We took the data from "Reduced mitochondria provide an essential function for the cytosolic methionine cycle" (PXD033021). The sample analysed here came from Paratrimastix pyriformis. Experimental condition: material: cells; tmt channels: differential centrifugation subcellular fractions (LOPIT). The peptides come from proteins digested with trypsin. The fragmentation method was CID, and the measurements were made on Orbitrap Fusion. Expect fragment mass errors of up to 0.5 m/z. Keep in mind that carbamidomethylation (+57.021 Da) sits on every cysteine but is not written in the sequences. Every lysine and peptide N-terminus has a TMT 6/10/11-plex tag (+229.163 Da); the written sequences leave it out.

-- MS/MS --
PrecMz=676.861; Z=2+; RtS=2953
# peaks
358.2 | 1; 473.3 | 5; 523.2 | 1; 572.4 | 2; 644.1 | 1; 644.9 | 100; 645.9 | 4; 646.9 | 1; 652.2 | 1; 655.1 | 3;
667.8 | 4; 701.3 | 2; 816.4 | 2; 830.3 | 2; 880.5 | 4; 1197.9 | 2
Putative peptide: QDVEEM[+15.9949]K
Certainty: very likely, 90%
Mods: oxidation on M6
Formula: C51[13C]8H99N11[15N]2O20S
Explained intensity: 13%
Cleavages seen: 3 of 6
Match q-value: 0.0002
Measured neutral mass: 1351.707 Da
Residues whose order the peaks leave open: Q1-D2, V3-E4, M6-K7
Peak annotations:
y2: 523.2
y5: 880.5
b2: 473.3
b4: 701.3
b5: 830.3
precursor-H2O++: 667.8